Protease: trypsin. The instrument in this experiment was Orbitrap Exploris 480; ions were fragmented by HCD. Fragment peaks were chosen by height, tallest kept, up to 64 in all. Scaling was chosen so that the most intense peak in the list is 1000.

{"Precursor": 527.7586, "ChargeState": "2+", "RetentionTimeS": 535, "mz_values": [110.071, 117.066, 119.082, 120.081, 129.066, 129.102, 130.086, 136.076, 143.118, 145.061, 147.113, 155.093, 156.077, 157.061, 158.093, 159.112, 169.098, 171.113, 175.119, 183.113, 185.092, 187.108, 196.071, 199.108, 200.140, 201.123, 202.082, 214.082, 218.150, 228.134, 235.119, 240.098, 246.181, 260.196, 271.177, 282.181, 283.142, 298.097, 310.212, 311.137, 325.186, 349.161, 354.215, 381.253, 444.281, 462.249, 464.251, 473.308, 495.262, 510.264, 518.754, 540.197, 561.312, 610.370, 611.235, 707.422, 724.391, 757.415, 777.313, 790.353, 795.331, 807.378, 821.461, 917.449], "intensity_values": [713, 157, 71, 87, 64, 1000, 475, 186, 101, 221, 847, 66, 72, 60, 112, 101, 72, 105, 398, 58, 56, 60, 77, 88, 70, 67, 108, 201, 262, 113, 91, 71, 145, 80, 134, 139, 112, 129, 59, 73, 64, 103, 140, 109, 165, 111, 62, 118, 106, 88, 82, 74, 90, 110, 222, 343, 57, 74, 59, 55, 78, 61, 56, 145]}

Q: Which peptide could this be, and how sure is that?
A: HC[+57.0215]NQAPSLK, 0.99

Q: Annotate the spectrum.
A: [(110.071, "immonium H"), (129.102, "y1-H2O"), (130.086, "y1-NH3"), (147.113, "y1"), (260.196, "y2"), (298.097, "b2"), (444.281, "y4"), (518.754, "precursor-H2O²⁺"), (540.197, "b4"), (611.235, "b5"), (757.415, "y7"), (777.313, "b7-H2O"), (917.449, "y8")]

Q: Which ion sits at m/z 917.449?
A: The ion y8 gives the peak at m/z 917.449; it corresponds to the last 8 residues (CNQAPSLK), charge 1+.

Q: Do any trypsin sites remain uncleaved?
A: It has none.

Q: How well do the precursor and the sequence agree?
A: By calculation the m/z is 527.7586, which means an error of +0.1 ppm.

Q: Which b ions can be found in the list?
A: b2, b4 and b5.